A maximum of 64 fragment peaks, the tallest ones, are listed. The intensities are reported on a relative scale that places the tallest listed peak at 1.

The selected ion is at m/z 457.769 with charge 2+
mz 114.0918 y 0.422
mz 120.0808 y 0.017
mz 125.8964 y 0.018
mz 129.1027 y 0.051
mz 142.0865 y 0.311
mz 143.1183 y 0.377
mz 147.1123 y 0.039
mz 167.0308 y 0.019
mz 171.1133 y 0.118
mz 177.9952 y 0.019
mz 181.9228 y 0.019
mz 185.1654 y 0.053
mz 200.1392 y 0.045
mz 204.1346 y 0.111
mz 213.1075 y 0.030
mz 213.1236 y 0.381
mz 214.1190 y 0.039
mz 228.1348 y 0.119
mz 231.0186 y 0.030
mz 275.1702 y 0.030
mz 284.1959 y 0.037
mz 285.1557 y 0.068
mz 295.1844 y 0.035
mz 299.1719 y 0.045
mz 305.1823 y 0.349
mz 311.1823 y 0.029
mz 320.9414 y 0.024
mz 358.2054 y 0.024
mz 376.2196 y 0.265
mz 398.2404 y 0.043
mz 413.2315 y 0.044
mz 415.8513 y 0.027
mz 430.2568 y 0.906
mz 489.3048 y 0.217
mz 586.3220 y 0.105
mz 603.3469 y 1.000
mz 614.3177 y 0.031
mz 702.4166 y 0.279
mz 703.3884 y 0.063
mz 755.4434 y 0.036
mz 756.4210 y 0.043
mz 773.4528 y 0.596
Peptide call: [Acetyl]-VAVNLATGK
Conf.: 0.99
Modifications: acetylation on the N-terminus; Theoretical neutral mass: 913.5233 Da; Bonds covered: 8 of 8; Protein: RNA-binding protein 6 (RBM6, P78332); Position in protein: 733-741; Species: Homo sapiens; Order not shown by the fragments: none
Explained peaks:
147.1123  y1
204.1346  y2
305.1823  y3
376.2196  y4
489.3048  y5
603.3469  y6
702.4166  y7
773.4528  y8
142.0865  b1
213.1236  b2
129.1027  y1-H2O
358.2054  y4-H2O
586.3220  y6-NH3
755.4434  y8-H2O
756.4210  y8-NH3
114.0918  a1
284.1959  a3
143.1183  AV-CO internal
171.1133  AV internal
200.1392  NL-CO internal
214.1190  VN internal
228.1348  NL internal
285.1557  AVN internal
299.1719  NLA internal
398.2404  AVNL internal

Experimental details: Biological source: Homo sapiens. Tandem mass spectra were obtained by HCD.